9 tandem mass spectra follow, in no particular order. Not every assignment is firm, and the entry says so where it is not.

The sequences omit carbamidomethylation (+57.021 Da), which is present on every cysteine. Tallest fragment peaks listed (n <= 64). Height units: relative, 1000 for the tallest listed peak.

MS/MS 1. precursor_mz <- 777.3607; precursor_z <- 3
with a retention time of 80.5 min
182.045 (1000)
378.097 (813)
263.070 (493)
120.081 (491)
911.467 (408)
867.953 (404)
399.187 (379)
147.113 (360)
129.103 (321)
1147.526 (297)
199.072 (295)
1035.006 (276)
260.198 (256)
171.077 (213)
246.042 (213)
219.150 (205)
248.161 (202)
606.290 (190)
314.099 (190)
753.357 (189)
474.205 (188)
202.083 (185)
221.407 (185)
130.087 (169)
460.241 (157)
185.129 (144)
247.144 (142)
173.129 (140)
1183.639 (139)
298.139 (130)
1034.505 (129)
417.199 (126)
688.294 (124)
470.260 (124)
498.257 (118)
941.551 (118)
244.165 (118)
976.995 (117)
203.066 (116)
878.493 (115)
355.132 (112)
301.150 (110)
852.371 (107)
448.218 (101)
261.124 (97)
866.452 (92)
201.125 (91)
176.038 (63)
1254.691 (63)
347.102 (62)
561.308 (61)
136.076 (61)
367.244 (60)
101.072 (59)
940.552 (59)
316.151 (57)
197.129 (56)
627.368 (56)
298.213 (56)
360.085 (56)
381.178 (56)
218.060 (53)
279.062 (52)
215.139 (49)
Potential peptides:
1) DM[Oxidation]DMSPLRPQNYLFGCELK (prob. 99%)
Marked peaks:
m/z 101.072: imm. Q
m/z 120.081: imm. F
m/z 129.103: y1-H2O
m/z 130.087: y1-NH3
m/z 136.076: imm. Y
m/z 147.113: y1
m/z 199.072: b2-CH4SO
m/z 260.198: y2
m/z 263.070: b2
m/z 314.099: b3-CH4SO
m/z 347.102: int(GCE)
m/z 360.085: b3-H2O
m/z 367.244: int(PLR)
m/z 378.097: b3
m/z 606.290: y5
m/z 753.357: y6
m/z 866.452: y7
m/z 867.953: y14++
m/z 911.467: y15++
m/z 976.995: y16++
m/z 1034.505: y17++
m/z 1035.006: y17++ isotope

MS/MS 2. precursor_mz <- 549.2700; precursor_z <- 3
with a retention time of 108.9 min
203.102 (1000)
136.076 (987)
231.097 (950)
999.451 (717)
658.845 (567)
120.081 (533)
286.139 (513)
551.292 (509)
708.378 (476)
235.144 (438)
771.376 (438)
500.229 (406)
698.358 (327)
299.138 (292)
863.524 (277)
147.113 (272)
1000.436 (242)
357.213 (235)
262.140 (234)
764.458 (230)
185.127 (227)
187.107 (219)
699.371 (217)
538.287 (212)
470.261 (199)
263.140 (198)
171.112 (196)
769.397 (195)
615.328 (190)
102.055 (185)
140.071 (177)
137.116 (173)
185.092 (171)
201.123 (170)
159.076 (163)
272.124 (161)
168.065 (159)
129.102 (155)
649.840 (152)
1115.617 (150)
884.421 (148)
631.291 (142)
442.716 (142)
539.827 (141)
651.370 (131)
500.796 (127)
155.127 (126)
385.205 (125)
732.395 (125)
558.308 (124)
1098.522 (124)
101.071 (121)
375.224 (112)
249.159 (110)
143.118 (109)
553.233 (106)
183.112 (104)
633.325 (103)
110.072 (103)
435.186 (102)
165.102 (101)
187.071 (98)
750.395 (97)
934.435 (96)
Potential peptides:
1) TEVSNNHVLIYVEQ[Deamidated] (prob. 25%)
2) TEVSN[Deamidated]NHVLIYVEQ (prob. 10%)
3) TEVSNN[Deamidated]HVLIYVEQ (prob. 5%)
Same sequence; the site is what is uncertain.
Marked peaks under the best match:
m/z 102.055: imm. E
m/z 110.072: imm. H
m/z 136.076: imm. Y
m/z 203.102: a2
m/z 231.097: b2

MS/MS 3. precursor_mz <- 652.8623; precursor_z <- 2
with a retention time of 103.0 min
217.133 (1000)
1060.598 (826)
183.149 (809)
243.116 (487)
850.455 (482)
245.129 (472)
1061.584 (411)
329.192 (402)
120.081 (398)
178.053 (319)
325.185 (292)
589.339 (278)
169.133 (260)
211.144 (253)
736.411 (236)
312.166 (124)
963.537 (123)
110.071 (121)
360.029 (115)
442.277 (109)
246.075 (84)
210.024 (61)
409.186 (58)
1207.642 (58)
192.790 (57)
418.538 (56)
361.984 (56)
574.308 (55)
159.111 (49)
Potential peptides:
1) PFPLNFFLPGR (prob. 99%)
Marked peaks:
m/z 120.081: imm. F
m/z 183.149: int(PL-CO)
m/z 211.144: int(PL)
m/z 217.133: a2
m/z 245.129: b2
m/z 312.166: y3-NH3
m/z 325.185: int(PLN)
m/z 329.192: y3
m/z 409.186: int(NFF)
m/z 442.277: y4
m/z 589.339: y5
m/z 736.411: y6
m/z 850.455: y7
m/z 963.537: y8
m/z 1060.598: y9
m/z 1207.642: y10

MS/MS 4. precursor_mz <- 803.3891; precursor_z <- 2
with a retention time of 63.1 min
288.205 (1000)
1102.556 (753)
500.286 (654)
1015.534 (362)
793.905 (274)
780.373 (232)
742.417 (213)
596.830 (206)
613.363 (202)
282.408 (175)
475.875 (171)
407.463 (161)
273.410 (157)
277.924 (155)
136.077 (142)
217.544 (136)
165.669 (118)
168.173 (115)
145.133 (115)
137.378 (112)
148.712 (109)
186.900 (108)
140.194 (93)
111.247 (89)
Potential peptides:
1) SDLGMSSWELPDLR (prob. 90%)
Marked peaks:
m/z 288.205: y2
m/z 500.286: y4
m/z 613.363: y5
m/z 742.417: y6
m/z 1015.534: y8
m/z 1102.556: y9

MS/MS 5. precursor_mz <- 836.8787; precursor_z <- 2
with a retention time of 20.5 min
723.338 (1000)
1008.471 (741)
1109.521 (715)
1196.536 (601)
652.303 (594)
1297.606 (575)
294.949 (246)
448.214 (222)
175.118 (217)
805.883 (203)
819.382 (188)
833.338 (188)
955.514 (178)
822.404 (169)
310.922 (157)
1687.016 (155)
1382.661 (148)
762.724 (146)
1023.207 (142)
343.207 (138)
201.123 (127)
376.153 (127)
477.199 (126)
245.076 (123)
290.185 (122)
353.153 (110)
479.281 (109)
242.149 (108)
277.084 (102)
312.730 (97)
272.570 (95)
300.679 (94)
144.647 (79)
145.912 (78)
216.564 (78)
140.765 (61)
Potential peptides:
1) VEM[Oxidation]TSTGEVAGFGESR (prob. 99%)
Marked peaks:
m/z 175.118: y1
m/z 201.123: a2
m/z 277.084: int(EM[Oxidation])
m/z 376.153: b3
m/z 448.214: y4
m/z 477.199: b4
m/z 652.303: y6
m/z 723.338: y7
m/z 822.404: y8
m/z 833.338: b8-H2O
m/z 1008.471: y10
m/z 1109.521: y11
m/z 1196.536: y12
m/z 1297.606: y13

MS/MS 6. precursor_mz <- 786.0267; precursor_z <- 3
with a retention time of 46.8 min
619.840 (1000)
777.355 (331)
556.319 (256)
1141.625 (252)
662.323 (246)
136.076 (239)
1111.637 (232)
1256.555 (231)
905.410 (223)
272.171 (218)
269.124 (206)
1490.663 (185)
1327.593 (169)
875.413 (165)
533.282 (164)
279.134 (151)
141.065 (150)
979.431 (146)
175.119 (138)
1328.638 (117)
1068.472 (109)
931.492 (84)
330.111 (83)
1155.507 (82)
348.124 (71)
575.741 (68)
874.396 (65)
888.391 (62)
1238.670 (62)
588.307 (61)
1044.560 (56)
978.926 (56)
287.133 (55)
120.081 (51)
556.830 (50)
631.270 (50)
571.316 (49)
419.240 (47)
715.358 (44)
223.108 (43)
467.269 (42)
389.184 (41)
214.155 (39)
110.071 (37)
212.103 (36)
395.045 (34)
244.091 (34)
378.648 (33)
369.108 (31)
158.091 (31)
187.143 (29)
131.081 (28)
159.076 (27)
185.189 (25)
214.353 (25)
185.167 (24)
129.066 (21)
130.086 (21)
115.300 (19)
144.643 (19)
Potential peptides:
1) [Acetyl]-TQLALCHYATSYQDENFPR (prob. 99%)
Marked peaks:
m/z 110.071: imm. H
m/z 120.081: imm. F
m/z 136.076: imm. Y
m/z 158.091: y1-NH3
m/z 175.119: y1
m/z 272.171: y2
m/z 389.184: y6++
m/z 419.240: y3
m/z 533.282: y4
m/z 662.323: y5
m/z 777.355: y6
m/z 888.391: y7-NH3
m/z 905.410: y7
m/z 1068.472: y8
m/z 1155.507: y9
m/z 1256.555: y10
m/z 1327.593: y11
m/z 1490.663: y12

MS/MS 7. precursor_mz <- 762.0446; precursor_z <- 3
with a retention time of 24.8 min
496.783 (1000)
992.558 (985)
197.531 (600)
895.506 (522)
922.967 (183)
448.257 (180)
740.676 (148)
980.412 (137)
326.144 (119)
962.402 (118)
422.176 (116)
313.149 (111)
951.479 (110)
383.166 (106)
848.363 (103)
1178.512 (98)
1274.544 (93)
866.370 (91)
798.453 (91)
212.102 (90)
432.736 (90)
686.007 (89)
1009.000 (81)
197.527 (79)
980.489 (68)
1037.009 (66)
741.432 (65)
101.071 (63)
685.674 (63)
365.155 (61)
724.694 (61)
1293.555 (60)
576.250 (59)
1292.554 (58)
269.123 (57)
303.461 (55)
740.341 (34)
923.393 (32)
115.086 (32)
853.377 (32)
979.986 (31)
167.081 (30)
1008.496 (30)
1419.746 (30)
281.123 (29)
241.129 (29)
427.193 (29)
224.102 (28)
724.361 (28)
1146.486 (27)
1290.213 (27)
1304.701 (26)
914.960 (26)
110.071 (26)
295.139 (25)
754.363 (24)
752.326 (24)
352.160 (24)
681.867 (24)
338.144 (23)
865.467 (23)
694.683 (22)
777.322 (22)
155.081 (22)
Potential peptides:
1) GGPGGGGPGGGSAGGPSQPPGGGGPGIRK (prob. 90%)
Marked peaks:
m/z 101.071: imm. Q
m/z 155.081: int(GP)
m/z 212.102: b3
m/z 241.129: a4
m/z 269.123: b4
m/z 295.139: int(PSQ-H2O)
m/z 313.149: int(PSQ)
m/z 326.144: b5
m/z 365.155: b6-H2O
m/z 383.166: b6
m/z 422.176: b7-H2O
m/z 427.193: int(PGGGSA)
m/z 448.257: y10++
m/z 496.783: y11++
m/z 576.250: b9-H2O
m/z 741.432: y8
m/z 777.322: b12-H2O
m/z 798.453: y9
m/z 848.363: b13-H2O
m/z 866.370: b13
m/z 895.506: y10
m/z 922.967: y22++
m/z 923.393: b14
m/z 951.479: y23++
m/z 962.402: b15-H2O
m/z 979.986: y24++
m/z 980.412: b15
m/z 980.489: y24++ isotope
m/z 992.558: y11
m/z 1008.496: y25++
m/z 1037.009: y26++
m/z 1146.486: b17-H2O
m/z 1274.544: b18-H2O
m/z 1292.554: b18
m/z 1293.555: b18 isotope
m/z 1304.701: y14

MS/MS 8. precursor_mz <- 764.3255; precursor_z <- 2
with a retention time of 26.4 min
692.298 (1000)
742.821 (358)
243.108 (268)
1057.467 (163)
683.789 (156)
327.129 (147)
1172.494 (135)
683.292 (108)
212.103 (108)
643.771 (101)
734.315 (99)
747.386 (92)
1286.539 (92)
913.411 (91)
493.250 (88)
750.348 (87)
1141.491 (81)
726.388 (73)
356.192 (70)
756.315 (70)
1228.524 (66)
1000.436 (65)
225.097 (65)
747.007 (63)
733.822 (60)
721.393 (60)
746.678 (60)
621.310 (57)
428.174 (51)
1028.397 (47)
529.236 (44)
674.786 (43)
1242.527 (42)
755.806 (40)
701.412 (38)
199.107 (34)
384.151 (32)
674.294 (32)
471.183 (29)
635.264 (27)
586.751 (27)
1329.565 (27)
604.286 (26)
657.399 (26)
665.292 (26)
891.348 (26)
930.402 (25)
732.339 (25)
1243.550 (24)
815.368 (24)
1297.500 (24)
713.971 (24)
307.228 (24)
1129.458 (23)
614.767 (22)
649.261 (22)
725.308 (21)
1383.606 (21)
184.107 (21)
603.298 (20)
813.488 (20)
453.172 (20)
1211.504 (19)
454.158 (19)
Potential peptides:
1) [Carbamyl]-TPNDGSYEQHISH (prob. 99%)
Marked peaks:
m/z 184.107: int(PN-CO)
m/z 212.103: int(PN)
m/z 225.097: y2-H2O
m/z 243.108: y2
m/z 327.129: int(PND)
m/z 356.192: y3
m/z 384.151: int(PNDG)
m/z 453.172: b4-H2O
m/z 454.158: b4-NH3
m/z 471.183: b4
m/z 493.250: y4
m/z 529.236: y9++
m/z 586.751: y10++
m/z 603.298: y5-H2O
m/z 604.286: y5-NH3
m/z 621.310: y5
m/z 635.264: y11-NH3++
m/z 643.771: y11++
m/z 683.292: y12-H2O++
m/z 683.789: y12-NH3++
m/z 692.298: y12++
m/z 732.339: y6-H2O
m/z 750.348: y6
m/z 755.806: precursor-NH3++
m/z 756.315: precursor-NH3++ isotope
m/z 913.411: y7
m/z 1057.467: y9
m/z 1172.494: y10
m/z 1286.539: y11

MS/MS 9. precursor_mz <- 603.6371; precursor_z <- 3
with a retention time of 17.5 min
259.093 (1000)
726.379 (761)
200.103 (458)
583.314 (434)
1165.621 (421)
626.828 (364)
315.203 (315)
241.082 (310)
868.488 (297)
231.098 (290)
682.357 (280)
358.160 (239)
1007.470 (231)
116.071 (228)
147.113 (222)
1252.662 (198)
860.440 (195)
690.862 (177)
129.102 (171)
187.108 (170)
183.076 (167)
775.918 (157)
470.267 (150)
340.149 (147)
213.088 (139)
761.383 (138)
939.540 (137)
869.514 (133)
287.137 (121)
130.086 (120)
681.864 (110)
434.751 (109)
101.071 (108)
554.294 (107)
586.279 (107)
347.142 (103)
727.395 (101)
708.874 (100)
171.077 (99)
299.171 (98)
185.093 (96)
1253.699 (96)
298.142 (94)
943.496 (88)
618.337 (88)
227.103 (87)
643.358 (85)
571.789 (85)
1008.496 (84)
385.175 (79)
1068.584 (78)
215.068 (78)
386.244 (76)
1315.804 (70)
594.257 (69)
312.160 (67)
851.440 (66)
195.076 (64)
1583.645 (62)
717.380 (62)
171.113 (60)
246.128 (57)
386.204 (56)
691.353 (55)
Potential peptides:
1) [Acetyl]-TDVAQSPEAPKQEAPAK (prob. 99%)
Marked peaks:
m/z 101.071: imm. Q
m/z 116.071: a1
m/z 129.102: y1-H2O
m/z 130.086: y1-NH3
m/z 147.113: y1
m/z 171.113: int(VA)
m/z 185.093: int(SP)
m/z 200.103: int(AQ)
m/z 227.103: int(PE)
m/z 231.098: a2
m/z 241.082: b2-H2O
m/z 259.093: b2
m/z 287.137: int(AQS)
m/z 298.142: int(PEA)
m/z 299.171: int(VAQ)
m/z 315.203: y3
m/z 340.149: b3-H2O
m/z 358.160: b3
m/z 385.175: int(SPEA)
m/z 386.204: int(KQE)
m/z 386.244: y4
m/z 434.751: y8++
m/z 470.267: y9++
m/z 554.294: int(PKQEA)
m/z 583.314: y11++
m/z 626.828: y12++
m/z 681.864: y13-H2O++
m/z 682.357: y13-NH3++
m/z 690.862: y13++
m/z 717.380: y14-H2O++
m/z 726.379: y14++
m/z 775.918: y15++
m/z 868.488: y8
m/z 939.540: y9
m/z 1068.584: y10
m/z 1165.621: y11
m/z 1252.662: y12

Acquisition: Organism of origin: Homo sapiens. Fragmentation by HCD.